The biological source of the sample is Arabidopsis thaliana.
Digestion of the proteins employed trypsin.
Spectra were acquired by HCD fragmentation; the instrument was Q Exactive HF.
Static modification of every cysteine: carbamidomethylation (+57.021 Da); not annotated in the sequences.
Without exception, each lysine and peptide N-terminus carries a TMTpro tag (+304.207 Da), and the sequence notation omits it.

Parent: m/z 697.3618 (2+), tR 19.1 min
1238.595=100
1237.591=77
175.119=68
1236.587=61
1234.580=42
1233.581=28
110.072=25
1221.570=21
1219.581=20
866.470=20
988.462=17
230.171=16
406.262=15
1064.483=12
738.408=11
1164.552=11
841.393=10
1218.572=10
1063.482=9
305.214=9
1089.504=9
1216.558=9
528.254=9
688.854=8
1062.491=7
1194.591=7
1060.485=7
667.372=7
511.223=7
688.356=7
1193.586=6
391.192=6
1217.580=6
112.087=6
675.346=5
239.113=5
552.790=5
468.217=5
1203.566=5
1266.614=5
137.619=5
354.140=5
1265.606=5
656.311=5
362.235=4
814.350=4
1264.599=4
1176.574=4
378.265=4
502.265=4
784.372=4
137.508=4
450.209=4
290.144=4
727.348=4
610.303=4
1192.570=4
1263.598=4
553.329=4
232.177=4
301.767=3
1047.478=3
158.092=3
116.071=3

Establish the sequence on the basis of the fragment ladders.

A neutral mass of 1392.709 Da follows from the precursor at m/z 697.3618 with charge 2+.

With water plus a proton (19.018) as the starting point, the y ladder from the C-terminus reads:
y1 175.119: +156.101 = R
y2 290.144: +115.025 = D
y3 391.192: +101.048 = T
y4 528.254: +137.062 = H
y5 656.311: +128.057 = Q
y6 727.348: +71.037 = A
y7 784.372: +57.024 = G
y8 841.393: +57.021 = G
y9 988.462: +147.069 = F
What remains between the final y ion and the whole peptide (MH+)? 405.25 = T with the terminal +304.21

From a start of one proton (1.007), the b ions read from the N-terminal end:
b1 406.262: +405.255 = T with the terminal +304.21
b2 553.329: +147.067 = F
b ion 667.372: +114.043 = a gap consistent with N, or G + G
b ion 738.408: +71.036 = A
b ion 866.470: +128.062 = Q

The matching peptide is TFGGAQHTDR; 1392.707 Da is its calculated mass.

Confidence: 99%
Peak identities: y1 (175.119) | Imm-H (110.072) | b9 (1219.581) | b6 (866.470) | y9 (988.462) | b1 (406.262) | b5 (738.408) | y8 (841.393) | whole tag (305.214) | y4 (528.254) | parent-NH3++ (688.854) | b4 (667.372) | y4-NH3 (511.223) | parent-H2O++ (688.356) | y3 (391.192) | Imm-R-NH3 (112.087) | b8++ (552.790) | internal HTD (354.140) | y5 (656.311) | a1 (378.265) | b7++ (502.265) | y7 (784.372) | y2 (290.144) | y6 (727.348) | b9++ (610.303) | b2 (553.329) | y1-NH3 (158.092)